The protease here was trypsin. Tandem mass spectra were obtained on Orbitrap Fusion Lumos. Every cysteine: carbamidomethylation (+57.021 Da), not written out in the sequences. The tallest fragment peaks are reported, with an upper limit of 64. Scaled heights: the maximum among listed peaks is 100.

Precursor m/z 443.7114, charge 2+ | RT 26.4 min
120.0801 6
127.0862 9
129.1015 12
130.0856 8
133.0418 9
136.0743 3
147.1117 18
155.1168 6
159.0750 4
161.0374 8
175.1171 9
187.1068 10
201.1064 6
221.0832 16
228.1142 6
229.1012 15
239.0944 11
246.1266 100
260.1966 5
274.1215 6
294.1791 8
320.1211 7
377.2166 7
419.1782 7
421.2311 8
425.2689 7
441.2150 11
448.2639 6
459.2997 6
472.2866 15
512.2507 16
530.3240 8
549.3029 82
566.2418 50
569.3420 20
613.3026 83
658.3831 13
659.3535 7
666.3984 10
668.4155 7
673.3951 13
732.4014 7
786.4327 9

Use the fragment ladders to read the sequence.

The precursor ion (m/z 443.7114, charge 2+) has a neutral mass of 885.408 Da.

y series from the C-terminal end, starting value H2O + H+ (19.018):
y1 147.1117: +128.0939 = K
y2 294.1791: +147.0674 = F
y3 441.2150: +147.0359 = M(+15.99)
y4 512.2507: +71.0357 = A
y5 613.3026: +101.0519 = T
Whole peptide (MH+) minus the last y ion: 273.11 = a gap that fits C(+57.02) + L/I, or S + W (order open)

The steps fix {273.11}TAM[+15.9949]FK, where a mass stands for residues that they leave open.

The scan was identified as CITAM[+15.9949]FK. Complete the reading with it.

- C[+57.0215]I: calculated 273.115, observed 273.11
Its calculated mass is 885.409 Da, and the precursor gives 885.408.

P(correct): 0.99
Fragment matches: 120.0801 is imm F | 129.1015 is y1-H2O | 130.0856 is y1-NH3 | 133.0418 is a1 | 147.1117 is y1 | 246.1266 is a2 | 274.1215 is b2 | 294.1791 is y2 | 377.2166 is y3-CH4SO | 441.2150 is y3 | 512.2507 is y4 | 549.3029 is y5-CH4SO | 613.3026 is y5